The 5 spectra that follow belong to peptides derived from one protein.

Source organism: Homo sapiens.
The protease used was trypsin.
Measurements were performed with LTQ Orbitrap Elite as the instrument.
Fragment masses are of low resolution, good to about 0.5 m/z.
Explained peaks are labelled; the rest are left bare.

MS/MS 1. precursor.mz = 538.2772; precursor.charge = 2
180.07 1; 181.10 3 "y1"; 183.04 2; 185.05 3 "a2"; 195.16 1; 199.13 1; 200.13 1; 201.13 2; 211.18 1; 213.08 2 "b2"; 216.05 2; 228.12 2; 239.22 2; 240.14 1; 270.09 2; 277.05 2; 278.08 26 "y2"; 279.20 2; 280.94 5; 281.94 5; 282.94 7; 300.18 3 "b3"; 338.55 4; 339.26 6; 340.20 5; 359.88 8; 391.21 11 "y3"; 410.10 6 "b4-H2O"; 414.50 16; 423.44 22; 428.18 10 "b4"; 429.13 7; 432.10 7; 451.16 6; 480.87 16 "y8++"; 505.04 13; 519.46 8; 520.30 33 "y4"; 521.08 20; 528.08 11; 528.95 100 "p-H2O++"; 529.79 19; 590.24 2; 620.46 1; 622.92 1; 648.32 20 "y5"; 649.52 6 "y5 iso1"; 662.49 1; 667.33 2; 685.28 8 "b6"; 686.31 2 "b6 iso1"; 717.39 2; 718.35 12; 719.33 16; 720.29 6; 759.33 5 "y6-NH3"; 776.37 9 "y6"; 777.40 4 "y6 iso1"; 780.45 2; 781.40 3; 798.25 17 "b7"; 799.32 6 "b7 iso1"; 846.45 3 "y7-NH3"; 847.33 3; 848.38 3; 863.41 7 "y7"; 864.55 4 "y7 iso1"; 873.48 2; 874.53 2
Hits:
1. DPSQQELPR[Label:13C(6)] 0.99

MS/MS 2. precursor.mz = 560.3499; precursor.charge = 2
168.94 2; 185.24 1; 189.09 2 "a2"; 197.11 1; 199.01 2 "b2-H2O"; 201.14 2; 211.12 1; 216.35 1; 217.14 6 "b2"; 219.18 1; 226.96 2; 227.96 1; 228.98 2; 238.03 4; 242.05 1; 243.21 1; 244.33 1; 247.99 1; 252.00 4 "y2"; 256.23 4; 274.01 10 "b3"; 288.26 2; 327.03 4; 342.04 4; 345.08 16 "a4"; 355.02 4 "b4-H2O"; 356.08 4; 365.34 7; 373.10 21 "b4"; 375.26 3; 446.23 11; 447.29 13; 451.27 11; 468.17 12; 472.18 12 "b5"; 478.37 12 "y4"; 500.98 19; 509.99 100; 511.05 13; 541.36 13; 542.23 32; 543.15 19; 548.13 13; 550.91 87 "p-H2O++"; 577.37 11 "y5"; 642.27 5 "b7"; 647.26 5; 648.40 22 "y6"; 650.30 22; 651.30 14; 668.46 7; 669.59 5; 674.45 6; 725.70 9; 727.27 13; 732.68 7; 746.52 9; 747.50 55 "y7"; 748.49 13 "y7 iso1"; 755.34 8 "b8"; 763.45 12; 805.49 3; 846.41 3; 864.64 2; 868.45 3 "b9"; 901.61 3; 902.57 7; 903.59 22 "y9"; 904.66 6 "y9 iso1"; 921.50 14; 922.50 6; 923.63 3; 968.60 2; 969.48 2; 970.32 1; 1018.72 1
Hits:
1. SEGVVAVLLTK[Label:2H(4)] 0.99

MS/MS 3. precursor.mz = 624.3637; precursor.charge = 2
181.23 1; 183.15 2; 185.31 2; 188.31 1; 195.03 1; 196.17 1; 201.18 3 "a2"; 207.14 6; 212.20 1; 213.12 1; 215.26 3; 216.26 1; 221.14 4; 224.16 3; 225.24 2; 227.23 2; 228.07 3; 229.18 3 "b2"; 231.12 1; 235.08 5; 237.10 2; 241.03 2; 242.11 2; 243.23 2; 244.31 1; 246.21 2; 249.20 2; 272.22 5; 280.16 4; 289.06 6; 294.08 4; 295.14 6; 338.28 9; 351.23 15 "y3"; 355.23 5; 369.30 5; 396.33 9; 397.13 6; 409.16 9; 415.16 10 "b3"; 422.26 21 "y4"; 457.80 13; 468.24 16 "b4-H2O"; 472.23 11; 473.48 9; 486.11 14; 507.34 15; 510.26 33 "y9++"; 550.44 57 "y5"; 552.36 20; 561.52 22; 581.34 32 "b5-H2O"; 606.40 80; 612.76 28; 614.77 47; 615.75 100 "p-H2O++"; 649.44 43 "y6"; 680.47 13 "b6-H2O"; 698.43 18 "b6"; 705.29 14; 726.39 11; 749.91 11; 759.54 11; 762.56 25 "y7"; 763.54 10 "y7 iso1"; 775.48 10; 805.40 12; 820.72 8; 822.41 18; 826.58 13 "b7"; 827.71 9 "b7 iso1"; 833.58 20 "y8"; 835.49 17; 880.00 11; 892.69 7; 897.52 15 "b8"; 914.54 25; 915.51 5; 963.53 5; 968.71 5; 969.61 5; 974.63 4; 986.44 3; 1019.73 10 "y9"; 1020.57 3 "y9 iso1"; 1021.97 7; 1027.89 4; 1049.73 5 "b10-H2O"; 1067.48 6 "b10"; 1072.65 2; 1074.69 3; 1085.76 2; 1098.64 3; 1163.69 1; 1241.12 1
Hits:
1. EVWALVQAGIR[Label:13C(6)] 0.99

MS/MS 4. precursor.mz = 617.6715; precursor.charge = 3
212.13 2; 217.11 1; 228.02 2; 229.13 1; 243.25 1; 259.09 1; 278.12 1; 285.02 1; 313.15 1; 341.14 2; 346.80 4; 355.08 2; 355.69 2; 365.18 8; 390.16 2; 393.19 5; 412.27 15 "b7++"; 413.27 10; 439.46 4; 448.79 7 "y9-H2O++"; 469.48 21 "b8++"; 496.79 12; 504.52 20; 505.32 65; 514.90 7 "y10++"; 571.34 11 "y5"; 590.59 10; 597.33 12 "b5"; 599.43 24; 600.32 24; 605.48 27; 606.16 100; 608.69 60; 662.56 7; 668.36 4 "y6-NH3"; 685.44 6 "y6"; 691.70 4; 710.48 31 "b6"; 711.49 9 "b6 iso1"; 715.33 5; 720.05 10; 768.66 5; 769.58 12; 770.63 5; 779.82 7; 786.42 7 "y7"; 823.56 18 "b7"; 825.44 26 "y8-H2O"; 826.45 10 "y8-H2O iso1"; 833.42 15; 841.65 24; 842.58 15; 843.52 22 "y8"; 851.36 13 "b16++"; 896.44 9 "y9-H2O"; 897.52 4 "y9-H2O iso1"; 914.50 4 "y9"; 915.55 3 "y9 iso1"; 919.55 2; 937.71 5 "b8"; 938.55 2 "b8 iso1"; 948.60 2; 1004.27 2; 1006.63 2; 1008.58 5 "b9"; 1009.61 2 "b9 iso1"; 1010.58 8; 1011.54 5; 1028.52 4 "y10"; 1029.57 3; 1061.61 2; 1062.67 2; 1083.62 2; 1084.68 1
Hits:
1. R[Label:13C(6)]VYATILNAGTNTDGFK[Label:2H(4)] 0.99

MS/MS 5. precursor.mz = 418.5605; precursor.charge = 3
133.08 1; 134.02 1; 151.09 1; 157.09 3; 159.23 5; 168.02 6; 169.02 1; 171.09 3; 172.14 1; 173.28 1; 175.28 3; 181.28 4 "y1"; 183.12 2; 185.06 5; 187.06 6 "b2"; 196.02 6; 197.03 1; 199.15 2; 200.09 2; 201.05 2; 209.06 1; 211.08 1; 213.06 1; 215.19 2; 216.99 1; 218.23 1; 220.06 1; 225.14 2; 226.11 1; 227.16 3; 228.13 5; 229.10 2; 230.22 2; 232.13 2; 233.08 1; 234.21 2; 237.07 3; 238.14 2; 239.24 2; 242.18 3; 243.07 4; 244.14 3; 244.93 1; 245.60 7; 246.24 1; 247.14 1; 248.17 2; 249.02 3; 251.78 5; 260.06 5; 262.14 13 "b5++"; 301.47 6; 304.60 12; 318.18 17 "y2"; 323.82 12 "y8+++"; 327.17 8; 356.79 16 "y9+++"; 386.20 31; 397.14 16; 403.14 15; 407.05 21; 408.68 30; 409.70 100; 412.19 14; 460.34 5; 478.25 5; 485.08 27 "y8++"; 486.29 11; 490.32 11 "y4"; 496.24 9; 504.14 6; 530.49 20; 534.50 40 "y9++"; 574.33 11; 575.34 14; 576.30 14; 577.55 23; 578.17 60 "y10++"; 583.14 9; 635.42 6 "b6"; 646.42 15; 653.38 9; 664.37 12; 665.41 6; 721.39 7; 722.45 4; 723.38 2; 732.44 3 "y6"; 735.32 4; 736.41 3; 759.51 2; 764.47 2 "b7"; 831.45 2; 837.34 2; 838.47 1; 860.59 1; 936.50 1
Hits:
1. VSVHVIEGDHR[Label:13C(6)] 0.99

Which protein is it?
Fatty acid synthase (FASN, P49327).